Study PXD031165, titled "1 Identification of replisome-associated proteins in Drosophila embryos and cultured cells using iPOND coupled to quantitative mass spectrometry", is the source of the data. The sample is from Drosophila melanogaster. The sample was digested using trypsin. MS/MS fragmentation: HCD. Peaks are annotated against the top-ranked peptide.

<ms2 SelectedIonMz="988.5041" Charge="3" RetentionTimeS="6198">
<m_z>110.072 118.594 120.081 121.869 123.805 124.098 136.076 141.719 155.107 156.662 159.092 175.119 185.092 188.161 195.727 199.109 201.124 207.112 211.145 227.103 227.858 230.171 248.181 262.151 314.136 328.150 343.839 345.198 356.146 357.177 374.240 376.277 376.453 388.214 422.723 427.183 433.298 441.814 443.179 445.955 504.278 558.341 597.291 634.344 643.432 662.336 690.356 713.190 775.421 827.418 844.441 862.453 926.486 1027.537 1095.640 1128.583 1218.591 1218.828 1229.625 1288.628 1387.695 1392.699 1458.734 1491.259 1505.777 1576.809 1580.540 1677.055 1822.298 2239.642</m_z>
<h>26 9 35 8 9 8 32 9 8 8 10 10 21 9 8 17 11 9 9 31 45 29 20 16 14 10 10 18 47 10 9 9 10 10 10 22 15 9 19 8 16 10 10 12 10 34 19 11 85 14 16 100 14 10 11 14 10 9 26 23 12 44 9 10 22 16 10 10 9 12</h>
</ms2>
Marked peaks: 110.072 is imm H; 136.076 is imm Y; 159.092 is imm W; 175.119 is y1; 185.092 is int SP; 199.109 is int PE-28; 201.124 is int IS; 227.103 is int PE; 230.171 is cleaved tag; 262.151 is y2; 314.136 is int SPE; 345.198 is b1; 356.146 is int PEE; 427.183 is int PEEA; 443.179 is int SPEE; 504.278 is y4; 597.291 is int PEEAVA; 634.344 is a4; 662.336 is b4; 690.356 is y5; 775.421 is b5; 827.418 is y6; 844.441 is b6-18; 862.453 is b6; 926.486 is y7; 1027.537 is y8; 1128.583 is y9; 1229.625 is y10; 1288.628 is b10; 1387.695 is b11; 1392.699 is y11; 1458.734 is b12; 1505.777 is y12; 1576.809 is y13
First choice: (tmt)-DGPYISPEEAVAIYTTTVHWLESR, probability 99%
Mods: a TMT 6/10/11-plex tag on the N-terminus | Precursor mass error: -0.4 ppm | Explained intensity: 66% | Bonds covered: 17 of 23 | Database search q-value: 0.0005 | Source protein: Pre-mRNA-processing-splicing factor 8 (Prp8, A1Z8U0) | Residues: 857-880 | Organism: Drosophila melanogaster | Measured neutral mass: 2962.490 Da